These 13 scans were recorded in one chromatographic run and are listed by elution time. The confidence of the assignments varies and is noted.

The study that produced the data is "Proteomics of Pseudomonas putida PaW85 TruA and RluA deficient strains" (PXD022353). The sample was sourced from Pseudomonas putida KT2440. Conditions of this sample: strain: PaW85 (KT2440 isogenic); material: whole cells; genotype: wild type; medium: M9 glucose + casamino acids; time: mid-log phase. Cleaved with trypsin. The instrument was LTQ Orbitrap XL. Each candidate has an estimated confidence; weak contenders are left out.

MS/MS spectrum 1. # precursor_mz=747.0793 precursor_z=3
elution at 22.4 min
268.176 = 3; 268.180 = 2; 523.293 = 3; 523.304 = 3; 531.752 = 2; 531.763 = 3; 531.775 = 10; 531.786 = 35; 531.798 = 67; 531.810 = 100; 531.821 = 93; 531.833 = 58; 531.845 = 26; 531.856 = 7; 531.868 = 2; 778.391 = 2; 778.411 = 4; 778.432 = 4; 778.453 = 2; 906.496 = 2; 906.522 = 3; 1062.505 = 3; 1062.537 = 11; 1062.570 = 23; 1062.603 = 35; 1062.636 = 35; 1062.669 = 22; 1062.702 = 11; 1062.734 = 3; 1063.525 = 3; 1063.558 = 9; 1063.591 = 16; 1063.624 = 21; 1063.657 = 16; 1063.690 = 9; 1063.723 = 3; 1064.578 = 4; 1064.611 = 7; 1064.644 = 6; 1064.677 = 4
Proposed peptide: unassigned

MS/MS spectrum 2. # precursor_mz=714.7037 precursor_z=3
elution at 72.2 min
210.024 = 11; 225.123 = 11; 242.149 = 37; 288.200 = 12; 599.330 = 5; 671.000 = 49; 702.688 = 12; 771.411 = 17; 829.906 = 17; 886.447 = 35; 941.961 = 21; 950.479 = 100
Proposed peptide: LQQLEQRKDELEEQQAR as its M+1 isotope (confidence 60%); else other (confidence 40%)
Labelled peaks: b2-NH3+ = 225.123, b2+ = 242.149, y13++ = 829.906, y14++ = 886.447, y15-NH3++ = 941.961, y15++ = 950.479

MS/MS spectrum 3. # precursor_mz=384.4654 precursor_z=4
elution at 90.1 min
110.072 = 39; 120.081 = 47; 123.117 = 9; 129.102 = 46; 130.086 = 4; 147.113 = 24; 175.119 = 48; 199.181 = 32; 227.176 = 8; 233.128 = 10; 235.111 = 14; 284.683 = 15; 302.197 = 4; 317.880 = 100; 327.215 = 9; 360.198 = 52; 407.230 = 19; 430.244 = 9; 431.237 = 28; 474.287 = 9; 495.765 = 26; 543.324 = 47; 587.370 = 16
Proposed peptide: RVAFIKDC(+57.02)LANAR as its M+1 isotope (confidence 99%)
Labelled peaks: b2-NH3++ = 120.081, y1+ = 175.119, b3+ = 327.215, y3+ = 360.198, b7-NH3++ = 407.230, y4+ = 431.237, b4+ = 474.287, b8++ = 495.765, b5+ = 587.370

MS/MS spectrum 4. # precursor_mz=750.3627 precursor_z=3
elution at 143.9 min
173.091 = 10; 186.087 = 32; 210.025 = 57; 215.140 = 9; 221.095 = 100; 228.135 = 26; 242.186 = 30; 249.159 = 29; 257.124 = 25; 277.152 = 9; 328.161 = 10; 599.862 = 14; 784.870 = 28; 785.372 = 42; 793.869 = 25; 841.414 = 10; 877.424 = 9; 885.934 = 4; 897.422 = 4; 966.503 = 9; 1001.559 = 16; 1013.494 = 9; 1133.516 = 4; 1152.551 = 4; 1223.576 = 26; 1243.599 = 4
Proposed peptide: LKSPWENSATEQNTIAAGQMA as its M+2 isotope (confidence 90%)
Labelled peaks: internal AT = 173.091, internal GQ = 186.087, internal TI = 215.140, y2+ = 221.095, b2+ = 242.186, internal AGQ = 257.124, internal AAGQ = 328.161, b14-H2O++ = 784.870, b14-NH3++ = 785.372, b14++ = 793.869, b15-H2O++ = 841.414, b16-NH3++ = 877.424, b16++ = 885.934, b9+ = 1013.494, y11+ = 1133.516, b11+ = 1243.599

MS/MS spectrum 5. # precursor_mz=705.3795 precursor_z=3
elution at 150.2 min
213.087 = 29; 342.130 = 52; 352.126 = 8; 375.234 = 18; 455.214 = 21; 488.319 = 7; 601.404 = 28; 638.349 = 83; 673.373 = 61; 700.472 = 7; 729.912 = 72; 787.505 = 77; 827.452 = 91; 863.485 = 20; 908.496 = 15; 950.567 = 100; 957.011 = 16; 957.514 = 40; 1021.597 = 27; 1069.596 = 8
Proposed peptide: AGAPDEILYINKPHIGTFR as its M+2 isotope (confidence 90%)
Labelled peaks: internal PDE = 342.130, internal PDEI = 455.214, y16+++ = 638.349, y11++ = 673.373, y12++ = 729.912, y7+ = 827.452, y15++ = 908.496, y16++ = 957.011, y16++ iso1 = 957.514, y9+ = 1069.596

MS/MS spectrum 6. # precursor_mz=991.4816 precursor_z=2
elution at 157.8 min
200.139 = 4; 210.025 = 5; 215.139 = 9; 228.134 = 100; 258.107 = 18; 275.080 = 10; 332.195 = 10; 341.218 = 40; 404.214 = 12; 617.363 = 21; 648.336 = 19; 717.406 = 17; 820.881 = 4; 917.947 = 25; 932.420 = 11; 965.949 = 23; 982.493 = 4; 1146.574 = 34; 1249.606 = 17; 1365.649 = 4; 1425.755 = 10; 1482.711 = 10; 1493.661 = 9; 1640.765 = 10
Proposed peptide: LNIFEDGTLKMDEAKEQ as its M+1 isotope (confidence 90%)
Labelled peaks: a2+ = 200.139, internal TL = 215.139, b2+ = 228.134, y2-H2O+ = 258.107, b3+ = 341.218, y3+ = 404.214, y14++ = 820.881, b16++ = 917.947, y11+ = 1249.606

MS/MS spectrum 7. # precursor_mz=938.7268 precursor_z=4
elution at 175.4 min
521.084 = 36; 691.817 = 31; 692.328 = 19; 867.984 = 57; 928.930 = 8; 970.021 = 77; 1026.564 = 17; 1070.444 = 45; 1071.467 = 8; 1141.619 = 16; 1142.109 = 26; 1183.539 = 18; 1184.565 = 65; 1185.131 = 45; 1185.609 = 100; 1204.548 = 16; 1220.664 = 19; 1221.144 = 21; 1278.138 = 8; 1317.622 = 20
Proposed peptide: HAVLASESDC(+57.02)LQASTELGFPLIVKPAHEGSSIGMAK as its M+1 isotope (confidence 90%)
Labelled peaks: b13++ = 691.817, y17++ = 867.984, y19++ = 970.021, y20++ = 1026.564, b10+ = 1070.444, y22++ = 1141.619, b11+ = 1183.539, y12+ = 1184.565, y23++ = 1185.131, y24++ = 1220.664

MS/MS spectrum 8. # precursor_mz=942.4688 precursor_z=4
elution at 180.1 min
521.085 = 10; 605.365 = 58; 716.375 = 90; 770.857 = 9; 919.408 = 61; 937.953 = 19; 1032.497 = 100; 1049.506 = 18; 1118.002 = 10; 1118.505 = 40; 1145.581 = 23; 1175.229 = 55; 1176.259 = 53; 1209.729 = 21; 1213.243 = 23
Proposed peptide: KIYGGGILSSPKETVYSLSDEPEHQAFDPIEAMR as its M+2 isotope (confidence 60%); else other (confidence 40%)
Labelled peaks: y6+ = 716.375, y13++ = 770.857, y9+ = 1049.506, y19++ = 1118.002, y19++ iso1 = 1118.505, y32+++ = 1175.229

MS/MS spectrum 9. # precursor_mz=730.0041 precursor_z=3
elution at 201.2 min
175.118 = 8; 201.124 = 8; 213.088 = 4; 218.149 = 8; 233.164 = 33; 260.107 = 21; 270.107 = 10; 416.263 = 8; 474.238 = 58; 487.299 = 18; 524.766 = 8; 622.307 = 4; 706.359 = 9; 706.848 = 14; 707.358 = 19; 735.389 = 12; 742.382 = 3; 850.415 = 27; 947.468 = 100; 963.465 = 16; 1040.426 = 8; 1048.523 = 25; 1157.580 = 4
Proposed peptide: MGAMTGSEAFGVTPDLMC(+57.02)IAK as its M+1 isotope (confidence 80%); else MGAM(+15.99)TGAEAFGVTPDLMC(+57.02)IAK as its M+1 isotope (confidence 5%)
Labelled peaks (first sequence): y2-NH3+ = 201.124, internal PD = 213.088, y2+ = 218.149, b3+ = 260.107, y8++ = 474.238, y9++ = 524.766, y5+ = 622.307, y6+ = 735.389, y7+ = 850.415, y8+ = 947.468, b11+ = 1040.426, y9+ = 1048.523

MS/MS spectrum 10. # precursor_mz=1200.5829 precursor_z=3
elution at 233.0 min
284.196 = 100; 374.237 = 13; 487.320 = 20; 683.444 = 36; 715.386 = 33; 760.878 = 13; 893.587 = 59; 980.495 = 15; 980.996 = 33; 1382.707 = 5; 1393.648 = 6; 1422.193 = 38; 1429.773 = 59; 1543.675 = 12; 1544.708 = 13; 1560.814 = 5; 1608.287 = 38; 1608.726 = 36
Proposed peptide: IDILGRSGHSSDPSLGRSAMEAMHAVM(+15.99)GELMGLR as its M+2 isotope (confidence 20%); else IDILGRSGHSSDPSLGRSAMEAM(+15.99)HAVMGELMGLR as its M+2 isotope (confidence 15%); else IDILGRSGHSSDPSLGRSAMEAMHAVMGELM(+15.99)GLR as its M+2 isotope (confidence 15%); else IDILGRSGHSSDPSLGRSAM(+15.99)EAMHAVMGELMGLR as its M+2 isotope (confidence 10%); else other (confidence 40%)
Labelled peaks (first sequence): y26++ = 1393.648

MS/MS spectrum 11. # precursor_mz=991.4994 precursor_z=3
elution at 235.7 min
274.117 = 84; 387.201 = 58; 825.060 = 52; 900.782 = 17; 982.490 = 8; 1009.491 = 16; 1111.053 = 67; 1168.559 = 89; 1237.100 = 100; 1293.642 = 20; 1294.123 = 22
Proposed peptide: SWLLHDSGLSEFAC(+57.02)ELLLEENTRPR (confidence 90%)
Labelled peaks: b2+ = 274.117, b3+ = 387.201, y16++ = 982.490, b9+ = 1009.491, y19++ = 1111.053, y20++ = 1168.559, y21++ = 1237.100, y22++ = 1293.642

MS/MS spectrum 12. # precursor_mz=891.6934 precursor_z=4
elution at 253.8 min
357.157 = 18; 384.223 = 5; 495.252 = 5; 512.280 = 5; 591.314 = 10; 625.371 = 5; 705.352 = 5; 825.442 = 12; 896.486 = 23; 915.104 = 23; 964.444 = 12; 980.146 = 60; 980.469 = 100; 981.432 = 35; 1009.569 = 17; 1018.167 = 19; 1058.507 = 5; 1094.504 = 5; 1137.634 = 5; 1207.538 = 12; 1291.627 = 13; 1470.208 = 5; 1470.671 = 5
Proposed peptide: LGVNQLPVC(+57.02)PDYHELDDFIEAQLAAHEEVLK as its M+1 isotope (confidence 90%)
Labelled peaks: internal PVC(+57.02) = 357.157, b4+ = 384.223, b5-NH3+ = 495.252, b5+ = 512.280, b6+ = 625.371, y7+ = 825.442, y8+ = 896.486, y25+++ = 980.146, y9+ = 1009.569, y10+ = 1137.634, y22++ = 1291.627

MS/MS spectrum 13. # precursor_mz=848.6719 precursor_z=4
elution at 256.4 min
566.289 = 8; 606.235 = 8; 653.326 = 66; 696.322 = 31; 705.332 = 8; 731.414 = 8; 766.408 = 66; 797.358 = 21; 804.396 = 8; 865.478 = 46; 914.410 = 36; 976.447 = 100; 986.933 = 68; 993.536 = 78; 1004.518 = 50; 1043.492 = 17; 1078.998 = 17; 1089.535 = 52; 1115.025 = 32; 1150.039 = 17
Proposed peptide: C(+39.99)HFHVHIPSDPEFSSLNLGAAVQVLSYEVR (confidence 20%); else C(+57.02)HFHVHIPANPDFSSLNLAAAVQVLSYEVR (confidence 15%); else other (confidence 65%)
Labelled peaks (first sequence): y4+ = 566.289, y5+ = 653.326, y6+ = 766.408, y7+ = 865.478, b7+ = 914.410, y8+ = 993.536